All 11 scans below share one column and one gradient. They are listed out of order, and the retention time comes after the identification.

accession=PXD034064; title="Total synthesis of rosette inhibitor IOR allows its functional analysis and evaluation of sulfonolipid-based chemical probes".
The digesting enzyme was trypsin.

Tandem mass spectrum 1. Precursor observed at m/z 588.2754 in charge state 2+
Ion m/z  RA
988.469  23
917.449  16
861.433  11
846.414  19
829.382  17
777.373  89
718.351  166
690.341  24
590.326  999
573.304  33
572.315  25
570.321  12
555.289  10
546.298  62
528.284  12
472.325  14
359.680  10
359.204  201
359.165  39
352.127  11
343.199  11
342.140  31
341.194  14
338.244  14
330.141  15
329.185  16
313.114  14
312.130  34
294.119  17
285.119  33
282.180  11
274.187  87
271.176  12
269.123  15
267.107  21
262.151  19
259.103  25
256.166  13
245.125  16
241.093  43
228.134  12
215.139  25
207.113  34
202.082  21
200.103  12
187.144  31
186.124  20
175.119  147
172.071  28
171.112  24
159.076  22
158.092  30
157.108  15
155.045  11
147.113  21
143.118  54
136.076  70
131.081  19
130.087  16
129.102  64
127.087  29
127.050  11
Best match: GNSAQPFDPSR
Estimated confidence: confident
Peak labels:
359.204 → y3+
718.351 → y6+
175.119 → y1+
241.093 → b3-H2O+
312.130 → b4-H2O+
158.092 → y1-NH3+
172.071 → b2+
259.103 → b3+
846.414 → y7+
262.151 → y2+
829.382 → y7-NH3+
245.125 → y2-NH3+
917.449 → y8+
157.108 → y1-H2O+
330.141 → b4+
341.194 → y3-H2O+
313.114 → b4-NH3+
155.045 → b2-NH3+
359.680 → y6++
tR = 32.7 min

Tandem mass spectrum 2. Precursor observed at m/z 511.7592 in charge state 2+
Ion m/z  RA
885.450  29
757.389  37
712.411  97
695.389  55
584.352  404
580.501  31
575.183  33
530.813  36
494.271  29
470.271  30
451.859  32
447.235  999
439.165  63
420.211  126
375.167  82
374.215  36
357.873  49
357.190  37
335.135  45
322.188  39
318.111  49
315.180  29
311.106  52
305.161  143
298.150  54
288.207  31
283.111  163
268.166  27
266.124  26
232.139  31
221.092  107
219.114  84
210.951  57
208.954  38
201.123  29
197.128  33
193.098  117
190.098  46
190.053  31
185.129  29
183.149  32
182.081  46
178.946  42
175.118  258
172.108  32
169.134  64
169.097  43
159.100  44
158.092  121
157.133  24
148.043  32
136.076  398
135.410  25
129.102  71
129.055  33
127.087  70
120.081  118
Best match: M[Oxidation]YQPLAQR
Estimated confidence: probable
Peak labels:
584.352 → y5+
136.076 → imm Y
175.118 → y1+
283.111 → a2+
158.092 → y1-NH3+
712.411 → y6+
375.167 → b3-CH4SO+
439.165 → b3+
695.389 → y6-NH3+
311.106 → b2+
357.190 → y3-NH3+
374.215 → y3+
470.271 → y4-NH3+
tR = 29.7 min

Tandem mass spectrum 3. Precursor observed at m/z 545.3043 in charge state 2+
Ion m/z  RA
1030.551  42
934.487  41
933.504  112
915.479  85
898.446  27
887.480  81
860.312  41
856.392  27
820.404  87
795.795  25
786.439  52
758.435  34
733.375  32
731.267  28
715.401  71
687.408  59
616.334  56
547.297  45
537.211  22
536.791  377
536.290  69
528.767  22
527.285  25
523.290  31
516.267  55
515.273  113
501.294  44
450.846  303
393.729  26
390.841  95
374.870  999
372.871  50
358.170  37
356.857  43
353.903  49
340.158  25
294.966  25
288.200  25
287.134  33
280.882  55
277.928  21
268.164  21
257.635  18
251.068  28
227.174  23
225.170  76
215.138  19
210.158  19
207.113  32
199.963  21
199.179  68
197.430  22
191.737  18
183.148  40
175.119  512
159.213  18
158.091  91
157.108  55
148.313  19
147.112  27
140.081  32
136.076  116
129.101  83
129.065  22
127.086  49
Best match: RISATSVAER
Estimated confidence: confident
Peak labels:
175.119 → y1+
158.091 → y1-NH3+
820.404 → y8+
915.479 → b9+
887.480 → a9+
715.401 → b7+
536.290 → precursor-H2O++
687.408 → a7+
616.334 → b6+
157.108 → y1-H2O+
786.439 → b8+
358.170 → y3-NH3+
287.134 → y2-NH3+
733.375 → y7+
898.446 → b9-NH3+
tR = 21.1 min

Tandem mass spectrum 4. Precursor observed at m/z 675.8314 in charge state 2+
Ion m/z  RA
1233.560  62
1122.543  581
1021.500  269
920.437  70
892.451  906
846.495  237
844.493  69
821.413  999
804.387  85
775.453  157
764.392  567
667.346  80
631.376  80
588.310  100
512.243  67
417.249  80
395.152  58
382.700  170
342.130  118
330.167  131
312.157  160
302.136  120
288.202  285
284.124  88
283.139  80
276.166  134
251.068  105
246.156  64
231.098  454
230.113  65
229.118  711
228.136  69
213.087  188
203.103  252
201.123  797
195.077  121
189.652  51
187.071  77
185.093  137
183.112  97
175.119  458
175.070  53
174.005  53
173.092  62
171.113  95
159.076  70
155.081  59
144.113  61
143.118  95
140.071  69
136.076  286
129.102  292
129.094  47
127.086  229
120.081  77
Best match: VETEAGPSYELR
Estimated confidence: confident
Peak labels:
821.413 → y7+
892.451 → y8+
201.123 → a2+
229.118 → b2+
1122.543 → y10+
764.392 → y6+
175.119 → y1+
231.098 → internal ET
136.076 → imm Y
288.202 → y2+
1021.500 → y9+
203.103 → internal ET-CO
127.086 → internal GP-CO
213.087 → internal ET-H2O
382.700 → y6++
312.157 → b3-H2O+
185.093 → internal PS
330.167 → b3+
302.136 → internal TEA
284.124 → internal TEA-H2O
804.387 → y7-NH3+
667.346 → y5+
417.249 → y3+
1233.560 → y11-H2O+
155.081 → internal GP
tR = 43.9 min

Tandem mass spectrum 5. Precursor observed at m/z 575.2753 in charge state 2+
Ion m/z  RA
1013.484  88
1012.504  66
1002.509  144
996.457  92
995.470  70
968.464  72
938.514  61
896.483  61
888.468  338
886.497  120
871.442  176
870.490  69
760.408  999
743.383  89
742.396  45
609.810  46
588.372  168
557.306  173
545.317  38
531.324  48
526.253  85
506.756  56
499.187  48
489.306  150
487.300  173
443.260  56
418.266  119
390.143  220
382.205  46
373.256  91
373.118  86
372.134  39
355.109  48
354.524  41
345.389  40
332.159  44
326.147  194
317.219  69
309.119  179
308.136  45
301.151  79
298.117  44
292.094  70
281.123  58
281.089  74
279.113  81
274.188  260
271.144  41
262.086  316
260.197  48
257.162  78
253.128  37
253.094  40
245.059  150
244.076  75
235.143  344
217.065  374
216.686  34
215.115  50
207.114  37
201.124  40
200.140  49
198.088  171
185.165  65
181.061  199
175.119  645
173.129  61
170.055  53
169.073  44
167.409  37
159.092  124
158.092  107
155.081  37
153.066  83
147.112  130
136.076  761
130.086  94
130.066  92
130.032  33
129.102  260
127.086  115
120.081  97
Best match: M[Oxidation]NQWSNVVR
Estimated confidence: confident
Peak labels:
760.408 → y6+
175.119 → y1+
888.468 → y7+
262.086 → b2+
274.188 → y2+
390.143 → b3+
326.147 → b3-CH4SO+
871.442 → y7-NH3+
487.300 → y4+
557.306 → y5-NH3+
198.088 → b2-CH4SO+
245.059 → b2-NH3+
1002.509 → y8+
159.092 → imm W
158.092 → y1-NH3+
373.256 → y3+
743.383 → y6-NH3+
373.118 → b3-NH3+
301.151 → internal SNV
257.162 → y2-NH3+
244.076 → b2-H2O+
742.396 → y6-H2O+
372.134 → b3-H2O+
tR = 40.8 min

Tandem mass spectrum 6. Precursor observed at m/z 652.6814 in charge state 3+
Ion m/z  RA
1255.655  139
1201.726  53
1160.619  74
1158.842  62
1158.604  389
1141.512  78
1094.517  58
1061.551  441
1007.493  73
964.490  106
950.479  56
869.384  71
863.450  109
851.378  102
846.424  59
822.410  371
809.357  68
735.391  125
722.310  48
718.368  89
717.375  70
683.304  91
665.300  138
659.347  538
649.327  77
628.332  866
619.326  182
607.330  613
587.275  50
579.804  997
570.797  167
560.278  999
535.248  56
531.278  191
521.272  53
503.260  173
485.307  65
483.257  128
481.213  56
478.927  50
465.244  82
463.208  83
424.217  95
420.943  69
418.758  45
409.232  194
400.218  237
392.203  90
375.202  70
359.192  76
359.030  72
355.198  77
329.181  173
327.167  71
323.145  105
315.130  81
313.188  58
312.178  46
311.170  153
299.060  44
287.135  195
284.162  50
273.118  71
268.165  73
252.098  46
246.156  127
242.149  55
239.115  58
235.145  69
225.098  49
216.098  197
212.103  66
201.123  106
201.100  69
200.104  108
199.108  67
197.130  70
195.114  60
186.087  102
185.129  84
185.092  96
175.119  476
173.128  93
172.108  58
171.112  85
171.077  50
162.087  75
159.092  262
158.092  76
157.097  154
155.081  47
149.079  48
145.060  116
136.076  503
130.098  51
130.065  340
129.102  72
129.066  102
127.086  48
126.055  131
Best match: LSQALTSPPPTQQPTPHR
Estimated confidence: confident
Peak labels:
579.804 → y10++
628.332 → y11++
607.330 → y5+
175.119 → y1+
1061.551 → y9+
1158.604 → y10+
400.218 → b4+
216.098 → internal SQ
287.135 → internal SQA
409.232 → y3+
531.278 → y9++
619.326 → y11-H2O++
329.181 → b3+
570.797 → y10-H2O++
157.097 → internal SP-CO
311.170 → b3-H2O+
1255.655 → y11+
735.391 → y6+
863.450 → y7+
200.104 → internal QA
201.123 → b2+
964.490 → y8+
185.092 → internal SP
424.217 → internal PPTQ
173.128 → a2+
392.203 → y3-NH3+
718.368 → y6-NH3+
171.112 → internal PT-CO
185.129 → internal AL
649.327 → internal PPPTQQ
158.092 → y1-NH3+
359.192 → y6-H2O++
327.167 → internal PTQ
717.375 → y6-H2O+
199.108 → internal PT
195.114 → internal PP
846.424 → y7-NH3+
313.188 → internal QAL
172.108 → internal QA-CO
521.272 → internal PPPTQ
312.178 → y2+
tR = 39.3 min

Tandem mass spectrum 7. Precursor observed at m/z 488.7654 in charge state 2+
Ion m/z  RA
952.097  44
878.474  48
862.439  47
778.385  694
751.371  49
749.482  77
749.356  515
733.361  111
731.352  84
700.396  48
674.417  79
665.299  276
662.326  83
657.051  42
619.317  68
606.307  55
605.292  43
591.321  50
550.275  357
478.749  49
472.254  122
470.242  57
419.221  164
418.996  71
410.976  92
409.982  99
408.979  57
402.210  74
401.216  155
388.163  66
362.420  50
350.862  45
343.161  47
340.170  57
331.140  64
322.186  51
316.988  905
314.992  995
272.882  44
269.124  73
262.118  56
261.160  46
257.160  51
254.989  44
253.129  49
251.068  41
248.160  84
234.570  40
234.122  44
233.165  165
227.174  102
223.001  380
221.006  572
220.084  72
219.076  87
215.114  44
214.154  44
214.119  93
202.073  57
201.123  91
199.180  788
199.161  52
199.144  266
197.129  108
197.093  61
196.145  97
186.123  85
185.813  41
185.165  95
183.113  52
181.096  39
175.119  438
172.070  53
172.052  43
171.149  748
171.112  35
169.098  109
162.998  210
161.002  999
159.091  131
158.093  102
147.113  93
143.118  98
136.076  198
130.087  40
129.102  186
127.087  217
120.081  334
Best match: VVIDNNFR
Estimated confidence: confident
Peak labels:
171.149 → a2+
778.385 → y6+
175.119 → y1+
550.275 → y4+
120.081 → imm F
665.299 → y5+
199.144 → b2+
158.093 → y1-NH3+
322.186 → y2+
343.161 → internal IDN
tR = 43.1 min

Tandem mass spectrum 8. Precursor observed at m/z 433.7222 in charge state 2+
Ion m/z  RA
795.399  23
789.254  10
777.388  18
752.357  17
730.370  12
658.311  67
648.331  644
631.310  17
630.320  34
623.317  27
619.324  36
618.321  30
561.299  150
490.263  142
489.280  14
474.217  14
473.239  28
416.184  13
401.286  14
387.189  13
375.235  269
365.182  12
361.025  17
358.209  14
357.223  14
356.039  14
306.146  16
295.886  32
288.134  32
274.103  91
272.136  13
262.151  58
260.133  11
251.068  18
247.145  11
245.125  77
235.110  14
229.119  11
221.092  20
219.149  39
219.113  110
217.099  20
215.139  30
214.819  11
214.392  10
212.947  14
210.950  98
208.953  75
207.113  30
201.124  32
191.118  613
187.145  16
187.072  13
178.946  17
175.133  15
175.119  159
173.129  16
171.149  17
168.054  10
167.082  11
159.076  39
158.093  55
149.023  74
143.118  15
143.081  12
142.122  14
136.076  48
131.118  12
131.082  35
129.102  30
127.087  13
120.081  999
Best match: AFSADLSR
Estimated confidence: confident
Peak labels:
120.081 → imm F
648.331 → y6+
191.118 → a2+
375.235 → y3+
175.119 → y1+
561.299 → y5+
490.263 → y4+
219.113 → b2+
274.103 → internal SAD
245.125 → y2-NH3+
262.151 → y2+
158.093 → y1-NH3+
159.076 → internal SA
131.082 → internal SA-CO
630.320 → y6-H2O+
201.124 → internal LS
288.134 → b3-H2O+
473.239 → y4-NH3+
795.399 → y7+
777.388 → y7-H2O+
631.310 → y6-NH3+
306.146 → b3+
173.129 → internal LS-CO
358.209 → y3-NH3+
357.223 → y3-H2O+
187.072 → internal AD
387.189 → internal SADL
229.119 → internal DL
tR = 37.9 min

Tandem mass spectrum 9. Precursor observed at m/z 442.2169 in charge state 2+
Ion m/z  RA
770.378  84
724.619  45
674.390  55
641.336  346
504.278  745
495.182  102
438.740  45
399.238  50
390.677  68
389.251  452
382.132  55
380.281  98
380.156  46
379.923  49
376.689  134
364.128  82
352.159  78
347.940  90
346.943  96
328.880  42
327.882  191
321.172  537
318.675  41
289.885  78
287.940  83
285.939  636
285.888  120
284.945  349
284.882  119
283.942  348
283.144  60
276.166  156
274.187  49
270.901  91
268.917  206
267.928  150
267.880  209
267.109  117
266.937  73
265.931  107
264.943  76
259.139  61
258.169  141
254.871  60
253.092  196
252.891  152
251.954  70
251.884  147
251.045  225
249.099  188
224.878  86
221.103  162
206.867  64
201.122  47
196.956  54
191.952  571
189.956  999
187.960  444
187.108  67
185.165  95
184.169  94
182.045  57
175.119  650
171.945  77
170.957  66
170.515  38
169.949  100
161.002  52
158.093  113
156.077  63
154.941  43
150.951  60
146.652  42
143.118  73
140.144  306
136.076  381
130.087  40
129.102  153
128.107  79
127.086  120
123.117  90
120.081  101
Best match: [Acetyl]-AEHDLTR
Estimated confidence: confident
Peak labels:
504.278 → y4+
175.119 → y1+
321.172 → y5++
389.251 → y3+
641.336 → y5+
276.166 → y2+
376.689 → y6-H2O++
158.093 → y1-NH3+
495.182 → b4+
770.378 → y6+
352.159 → a3+
259.139 → y2-NH3+
380.156 → b3+
tR = 23.1 min

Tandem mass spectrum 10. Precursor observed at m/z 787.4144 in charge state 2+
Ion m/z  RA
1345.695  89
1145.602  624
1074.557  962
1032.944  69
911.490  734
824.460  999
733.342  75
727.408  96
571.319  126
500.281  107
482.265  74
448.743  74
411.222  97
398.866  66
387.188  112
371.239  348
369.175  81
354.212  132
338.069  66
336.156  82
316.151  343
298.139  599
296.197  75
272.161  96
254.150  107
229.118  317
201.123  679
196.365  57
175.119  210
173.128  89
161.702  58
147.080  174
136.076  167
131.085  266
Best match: DLSLAYSPGVAEPVR
Estimated confidence: confident
Peak labels:
824.460 → y8+
1074.557 → b11+
911.490 → y9+
201.123 → a2+
1145.602 → y11+
298.139 → b3-H2O+
371.239 → y3+
316.151 → b3+
229.118 → b2+
175.119 → y1+
136.076 → imm Y
354.212 → y3-NH3+
571.319 → y5+
500.281 → b5+
254.150 → internal PGV
411.222 → b4-H2O+
272.161 → internal SLA
727.408 → y7+
1345.695 → y13+
482.265 → b5-H2O+
tR = 67.8 min

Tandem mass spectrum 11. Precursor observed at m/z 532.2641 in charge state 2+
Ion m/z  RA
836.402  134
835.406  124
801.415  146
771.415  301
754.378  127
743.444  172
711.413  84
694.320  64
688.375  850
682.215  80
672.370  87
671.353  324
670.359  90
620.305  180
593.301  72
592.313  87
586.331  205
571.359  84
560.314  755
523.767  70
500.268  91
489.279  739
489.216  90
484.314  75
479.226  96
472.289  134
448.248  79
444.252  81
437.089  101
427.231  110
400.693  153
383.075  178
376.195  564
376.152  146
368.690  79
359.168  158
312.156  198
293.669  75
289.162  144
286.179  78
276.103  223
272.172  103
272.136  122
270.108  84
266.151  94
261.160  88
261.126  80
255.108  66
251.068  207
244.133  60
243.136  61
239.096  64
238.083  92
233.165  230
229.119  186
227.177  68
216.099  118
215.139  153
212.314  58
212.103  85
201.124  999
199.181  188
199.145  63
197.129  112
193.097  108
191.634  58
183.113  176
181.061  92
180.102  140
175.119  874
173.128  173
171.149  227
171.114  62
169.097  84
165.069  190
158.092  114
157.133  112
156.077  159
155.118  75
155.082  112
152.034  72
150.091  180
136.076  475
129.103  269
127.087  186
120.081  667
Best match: DLM[Oxidation]QALSNR
Estimated confidence: confident
Peak labels:
201.124 → a2+
175.119 → y1+
688.375 → y6+
560.314 → y5+
489.279 → y4+
376.195 → y3+
671.353 → y6-NH3+
771.415 → y7-CH4SO+
312.156 → b3-CH4SO+
229.119 → b2+
359.168 → y3-NH3+
376.152 → b3+
289.162 → y2+
836.402 → y7+ 13C
835.406 → y7+
272.136 → y2-NH3+
158.092 → y1-NH3+
500.268 → precursor-CH4SO++
670.359 → y6-H2O+
tR = 43.4 min